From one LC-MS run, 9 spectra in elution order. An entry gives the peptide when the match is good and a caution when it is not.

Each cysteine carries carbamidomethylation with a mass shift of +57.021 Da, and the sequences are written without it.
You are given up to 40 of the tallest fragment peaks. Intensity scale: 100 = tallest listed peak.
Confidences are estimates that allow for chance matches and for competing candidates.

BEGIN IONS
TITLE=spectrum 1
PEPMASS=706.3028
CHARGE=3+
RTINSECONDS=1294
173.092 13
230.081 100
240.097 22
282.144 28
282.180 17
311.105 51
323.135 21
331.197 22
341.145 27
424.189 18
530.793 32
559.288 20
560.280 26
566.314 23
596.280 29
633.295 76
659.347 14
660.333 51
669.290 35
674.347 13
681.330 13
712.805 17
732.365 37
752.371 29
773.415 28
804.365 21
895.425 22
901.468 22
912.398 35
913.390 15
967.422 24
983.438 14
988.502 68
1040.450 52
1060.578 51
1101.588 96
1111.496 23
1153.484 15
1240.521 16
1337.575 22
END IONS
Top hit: EQTAFDSPSGEYSDNHFGK selected as M+1
Conf.: good, 90%
Modifications: none
Calculated mass: 2114.8817 Da
Explained intensity: 16%
Neutral mass: 2115.887 Da (M+1 peak)
Ion assignments: b2-H2O = 240.10, b3-H2O = 341.15, y12(2+) = 669.29, y13(2+) = 712.81, y7 = 804.37, y8 = 967.42, y10 = 1153.48, y11 = 1240.52, y12 = 1337.58

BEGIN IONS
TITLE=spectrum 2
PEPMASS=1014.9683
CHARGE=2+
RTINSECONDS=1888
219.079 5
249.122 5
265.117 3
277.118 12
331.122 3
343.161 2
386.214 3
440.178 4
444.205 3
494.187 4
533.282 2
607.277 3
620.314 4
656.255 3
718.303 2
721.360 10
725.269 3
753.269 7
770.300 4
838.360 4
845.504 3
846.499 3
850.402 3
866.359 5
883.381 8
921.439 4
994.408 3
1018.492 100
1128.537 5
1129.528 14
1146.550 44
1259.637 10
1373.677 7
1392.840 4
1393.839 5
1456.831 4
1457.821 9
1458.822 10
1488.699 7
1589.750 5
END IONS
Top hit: no reliable match
Neutral mass: 2027.922 Da

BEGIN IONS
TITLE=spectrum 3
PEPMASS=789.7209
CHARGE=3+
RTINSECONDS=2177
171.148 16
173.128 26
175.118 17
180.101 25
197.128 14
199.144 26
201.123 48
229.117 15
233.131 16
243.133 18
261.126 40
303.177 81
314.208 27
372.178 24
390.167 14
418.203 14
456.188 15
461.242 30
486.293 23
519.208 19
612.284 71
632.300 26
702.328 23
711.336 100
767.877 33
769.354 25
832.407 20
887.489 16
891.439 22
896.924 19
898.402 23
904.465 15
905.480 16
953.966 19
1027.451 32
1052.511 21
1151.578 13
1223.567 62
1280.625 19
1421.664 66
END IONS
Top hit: SLIM(+15.99)LEELPTPVEEHVDDQR selected as M+1
Conf.: firm, 99%
Modifications: oxidation on M4
Calculated mass: 2365.1471 Da
Explained intensity: 79%
Neutral mass: 2366.141 Da (M+1 peak)
Ion assignments: a2 = 173.13, y1 = 175.12, internal PV = 197.13, b2 = 201.12, internal VE = 229.12, internal IM(+15.99)-CO = 233.13, internal LE = 243.13, internal IM(+15.99) = 261.13, y2 = 303.18, b3 = 314.21, internal LEE = 372.18, internal M(+15.99)LE = 390.17, y3 = 418.20, b4 = 461.24, internal M(+15.99)LEE = 519.21, y10(2+) = 612.28, y5 = 632.30, y12-H2O(2+) = 702.33, y12(2+) = 711.34, y13(2+) = 767.88, y6 = 769.35, b7 = 832.41, y15(2+) = 896.92, y7 = 898.40, y8 = 1027.45, y10 = 1223.57, y12 = 1421.66

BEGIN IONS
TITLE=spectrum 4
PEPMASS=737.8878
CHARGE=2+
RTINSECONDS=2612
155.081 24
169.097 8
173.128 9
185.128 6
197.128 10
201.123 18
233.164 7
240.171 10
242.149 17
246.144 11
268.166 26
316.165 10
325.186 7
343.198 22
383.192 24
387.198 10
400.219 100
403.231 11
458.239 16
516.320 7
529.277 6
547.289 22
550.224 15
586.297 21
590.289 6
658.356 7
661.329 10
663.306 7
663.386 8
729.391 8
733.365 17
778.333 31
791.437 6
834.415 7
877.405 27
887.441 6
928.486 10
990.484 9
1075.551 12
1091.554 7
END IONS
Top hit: AAVTPAFAAQFPGLN
Conf.: firm, 99%
Modifications: none
Calculated mass: 1473.7616 Da
Error: -0.4 ppm
Explained intensity: 62%
Neutral mass: 1473.761 Da
Ion assignments: internal PG = 155.08, internal PA = 169.10, internal VT-CO = 173.13, internal VT = 201.12, b3 = 242.15, y2 = 246.14, internal PGL = 268.17, internal PAF = 316.17, b4-H2O = 325.19, b4 = 343.20, y4-NH3 = 383.19, y4 = 400.22, internal PAFAA = 458.24, y5 = 547.29, internal PAFAAQ = 586.30, b7 = 658.36, b8 = 729.39, b10 = 928.49, b11 = 1075.55

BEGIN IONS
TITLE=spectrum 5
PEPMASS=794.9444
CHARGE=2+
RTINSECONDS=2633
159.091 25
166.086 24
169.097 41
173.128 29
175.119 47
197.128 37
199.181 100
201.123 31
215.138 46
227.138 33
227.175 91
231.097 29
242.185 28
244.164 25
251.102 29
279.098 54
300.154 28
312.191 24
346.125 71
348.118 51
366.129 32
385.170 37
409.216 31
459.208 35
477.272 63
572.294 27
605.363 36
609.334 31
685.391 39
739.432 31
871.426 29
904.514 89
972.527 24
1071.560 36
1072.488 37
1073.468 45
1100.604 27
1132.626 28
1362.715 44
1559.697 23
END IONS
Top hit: LLTEDIGELKPTIF
Conf.: firm, 99%
Modifications: none
Calculated mass: 1587.8760 Da
Error: -1.1 ppm
Explained intensity: 42%
Neutral mass: 1587.874 Da
Ion assignments: y1 = 166.09, a2 = 199.18, b2 = 227.18, internal IGE = 300.15, internal PTI = 312.19, internal TED = 346.13, internal LTED = 459.21, y4 = 477.27, b5 = 572.29, y5 = 605.36, y8 = 904.51, y10 = 1132.63, y12 = 1362.72

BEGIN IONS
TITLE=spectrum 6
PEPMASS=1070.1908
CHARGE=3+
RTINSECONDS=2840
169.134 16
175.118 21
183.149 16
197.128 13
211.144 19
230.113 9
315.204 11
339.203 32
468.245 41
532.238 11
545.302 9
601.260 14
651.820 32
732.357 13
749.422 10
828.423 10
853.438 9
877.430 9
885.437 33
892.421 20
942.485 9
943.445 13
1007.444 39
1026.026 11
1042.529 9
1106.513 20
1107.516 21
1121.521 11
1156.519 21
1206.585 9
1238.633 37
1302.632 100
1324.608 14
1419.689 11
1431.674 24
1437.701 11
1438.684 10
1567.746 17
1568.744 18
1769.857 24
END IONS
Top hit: EGSYLSIYDQPALPLQEPVVDAM(+15.99)EAAIDR selected as M+2
Conf.: good, 90%
Modifications: oxidation on M23
Calculated mass: 3205.5489 Da
Explained intensity: 82%
Neutral mass: 3207.551 Da (M+2 peak)
Ion assignments: internal PV-CO = 169.13, y1 = 175.12, internal LP-CO = 183.15, internal PV = 197.13, internal LP = 211.14, internal PLQ = 339.20, internal PLQE = 468.25, b5-H2O = 532.24, y5 = 545.30, y12(2+) = 651.82, b7-H2O = 732.36, y8-CH4SO = 828.42, y16-CH4SO(2+) = 853.44, y16(2+) = 885.44, y8 = 892.42, y9-CH4SO = 943.45, y9 = 1007.44, y19(2+) = 1026.03, y10 = 1106.51, y10 M+1 = 1107.52, b10 = 1156.52, y12-CH4SO = 1238.63, y12 = 1302.63, b12 = 1324.61, b13-H2O = 1419.69, y13 = 1431.67, b13 = 1437.70, y16 = 1769.86

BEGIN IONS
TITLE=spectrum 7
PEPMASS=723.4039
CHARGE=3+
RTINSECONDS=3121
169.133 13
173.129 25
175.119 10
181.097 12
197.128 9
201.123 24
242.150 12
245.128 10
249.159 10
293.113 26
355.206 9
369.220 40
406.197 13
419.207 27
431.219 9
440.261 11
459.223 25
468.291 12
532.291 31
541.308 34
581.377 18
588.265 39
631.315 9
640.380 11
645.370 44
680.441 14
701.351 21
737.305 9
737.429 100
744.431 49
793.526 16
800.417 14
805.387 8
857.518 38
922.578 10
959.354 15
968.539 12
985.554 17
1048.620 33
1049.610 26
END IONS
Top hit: SLLPFWSSSLPTLPVTAPPR selected as M+2
Conf.: good, 90%
Modifications: none
Calculated mass: 2165.1885 Da
Explained intensity: 33%
Neutral mass: 2167.190 Da (M+2 peak)
Ion assignments: a2 = 173.13, y1 = 175.12, b2 = 201.12, y3 = 369.22, y4 = 440.26, y5 = 541.31, y6 = 640.38, y7 = 737.43, y10 = 1048.62

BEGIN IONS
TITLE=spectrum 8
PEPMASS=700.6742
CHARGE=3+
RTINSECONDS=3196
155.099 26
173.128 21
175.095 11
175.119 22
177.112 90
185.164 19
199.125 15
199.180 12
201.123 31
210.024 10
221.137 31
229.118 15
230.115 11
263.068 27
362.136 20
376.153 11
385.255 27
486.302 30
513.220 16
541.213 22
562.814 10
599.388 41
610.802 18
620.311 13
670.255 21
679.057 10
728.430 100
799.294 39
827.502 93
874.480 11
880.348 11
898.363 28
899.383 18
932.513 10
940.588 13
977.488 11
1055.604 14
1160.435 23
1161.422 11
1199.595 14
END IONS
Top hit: M(+31.99)MFVEEVM(+15.99)DLVELTPLR
Conf.: fair, 70%
Could also be: MM(+31.99)FVEEVM(+15.99)DLVELTPLR (speculative, 15%)
Neutral mass: 2099.001 Da
Ion assignments for the first candidate: y1 = 175.12, internal VE-CO = 201.12, internal VE = 229.12, internal M(+15.99)D = 263.07, internal VM(+15.99)D = 362.14, internal EVM(+15.99) = 376.15, y3 = 385.26, y4 = 486.30, a4 = 513.22, b4 = 541.21, y5 = 599.39, b5 = 670.26, y6 = 728.43, b6 = 799.29, y7 = 827.50, b7-H2O = 880.35, b7 = 898.36, y8 = 940.59, y9 = 1055.60, b9 = 1160.44

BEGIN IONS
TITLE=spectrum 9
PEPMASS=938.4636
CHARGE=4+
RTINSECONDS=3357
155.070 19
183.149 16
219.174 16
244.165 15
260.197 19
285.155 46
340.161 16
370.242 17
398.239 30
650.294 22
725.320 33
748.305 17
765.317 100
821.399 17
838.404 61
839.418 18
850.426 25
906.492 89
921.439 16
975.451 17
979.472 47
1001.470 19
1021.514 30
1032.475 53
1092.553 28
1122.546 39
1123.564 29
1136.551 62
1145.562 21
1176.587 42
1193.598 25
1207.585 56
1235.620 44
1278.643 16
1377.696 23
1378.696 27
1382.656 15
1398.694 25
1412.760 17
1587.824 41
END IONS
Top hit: INGLPGVGEGNNLYPGGQYFDPLGLADDPTTFAELK selected as M+1
Conf.: good, 90%
Modifications: none
Calculated mass: 3748.8261 Da
Explained intensity: 50%
Neutral mass: 3749.825 Da (M+1 peak)
Ion assignments: y2 = 260.20, b3 = 285.16, internal PGGQ = 340.16, a4 = 370.24, b4 = 398.24, internal PGGQYF = 650.29, y8 = 906.49, y9 = 1021.51, b12 = 1122.55, y10 = 1136.55, y22(2+) = 1176.59, y11 = 1207.59, b13 = 1235.62, y13 = 1377.70, y13 M+1 = 1378.70, b14 = 1398.69, y15 = 1587.82

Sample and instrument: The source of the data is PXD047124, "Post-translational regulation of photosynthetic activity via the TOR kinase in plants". The biological source of the sample is Nicotiana benthamiana. Sample details: material: leaf; treatment: biotin labelling; extract: streptavidin enrichment of biotinylated proteins. Proteins were cut into peptides with trypsin. Instrument and fragmentation method: Q Exactive, HCD.